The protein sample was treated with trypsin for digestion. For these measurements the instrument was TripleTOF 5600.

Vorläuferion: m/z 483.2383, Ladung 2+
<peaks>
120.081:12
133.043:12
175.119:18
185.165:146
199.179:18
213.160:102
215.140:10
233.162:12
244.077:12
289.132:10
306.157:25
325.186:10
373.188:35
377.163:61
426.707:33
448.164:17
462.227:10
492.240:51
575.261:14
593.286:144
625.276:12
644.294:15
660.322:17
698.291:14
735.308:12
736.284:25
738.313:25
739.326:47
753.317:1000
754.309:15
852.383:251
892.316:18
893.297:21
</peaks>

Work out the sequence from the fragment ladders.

Precursor: m/z 483.2383; charge: 2+; neutral mass: 964.462 Da.

y ladder, read from the C-terminal end, beginning with water plus a proton (19.018):
y1 175.119: +156.101 = R
y2 306.157: +131.038 = M
y3 492.240: +186.083 = W
y4 593.286: +101.046 = T
y5 753.317: +160.031 = C(+57.02)
y6 852.383: +99.066 = V
MH+ - last y ion: 113.09 = L/I

b series, read from the N-terminus, beginning at a proton (1.007):
b2 213.160: +212.153 = tentatively L/I + V, order unknown
b3 373.188: +160.028 = C(+57.02)
b5 660.322: +287.134 = tentatively M + R, or T + W, order unknown
Difference between MH+ less water and the last b ion: 287.14 = tentatively M + R, or T + W, order unknown

Calculated mass 964.462 Da; matched peptide IVC(cam)TWMR. The ladders do not distinguish L from I.

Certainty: high, 99%
Interpreted peaks: 175.12 -> y1 +R, 306.16 -> y2 +M, 492.24 -> y3 +W, 593.29 -> y4 +T, 753.32 -> y5 +C(cam), 377.16 -> y5++, 852.38 -> y6 +V, 213.16 -> b2 +IV, 373.19 -> b3 +C(cam), 660.32 -> b5 +TW, 289.13 -> y2-NH3, 735.31 -> y5-H2O, 736.28 -> y5-NH3, 185.17 -> a2, 448.16 -> internal C(cam)TW, 133.04 -> immonium C(cam)